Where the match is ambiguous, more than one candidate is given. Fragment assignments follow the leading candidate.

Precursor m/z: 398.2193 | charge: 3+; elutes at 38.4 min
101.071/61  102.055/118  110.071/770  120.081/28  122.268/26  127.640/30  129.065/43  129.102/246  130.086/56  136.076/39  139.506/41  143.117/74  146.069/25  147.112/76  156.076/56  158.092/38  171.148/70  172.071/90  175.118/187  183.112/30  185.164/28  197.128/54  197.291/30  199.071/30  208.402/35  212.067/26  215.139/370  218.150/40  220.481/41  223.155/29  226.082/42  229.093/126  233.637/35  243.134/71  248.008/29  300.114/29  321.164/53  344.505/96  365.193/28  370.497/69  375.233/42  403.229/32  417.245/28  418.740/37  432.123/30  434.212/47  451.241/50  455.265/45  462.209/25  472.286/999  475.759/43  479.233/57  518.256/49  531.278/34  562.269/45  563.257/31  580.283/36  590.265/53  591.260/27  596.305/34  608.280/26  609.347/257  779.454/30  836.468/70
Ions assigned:
102.055	E immonium
110.071	H immonium
158.092	y1-NH3
172.071	internal NG
175.118	y1
197.128	internal PV
215.139	a2
229.093	internal NGG
243.134	b2
365.193	internal GGLH
375.233	y3
418.740	y8++
455.265	y4-NH3
472.286	y4
475.759	y9++
531.278	y10-H2O++
609.347	y5
779.454	y7
836.468	y8
Suggested sequence: IENGGLHPVTR
Certainty: firm, 99%
Elemental formula: C51H85N17O16
Error: +0.0 ppm
Bond coverage: 7 of 10
From protein: Phenylalanine--tRNA ligase alpha subunit (pheS, P67037)
Observed mass: 1191.636 Da
Residues the ladder does not order: I1-E2, G5-L6, V9-T10

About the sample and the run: A multicistronic plasmid carrying several genes relevant to a synthetic cell, forming a partial minimal genome, was expressed in the recombinant PURE cell-free system. Experimental condition: material: cell-free expression reaction (PURE system); time: 16 h at 37 °C; extract: tryptic digest. Digestion protease: trypsin. Measured on Q Exactive.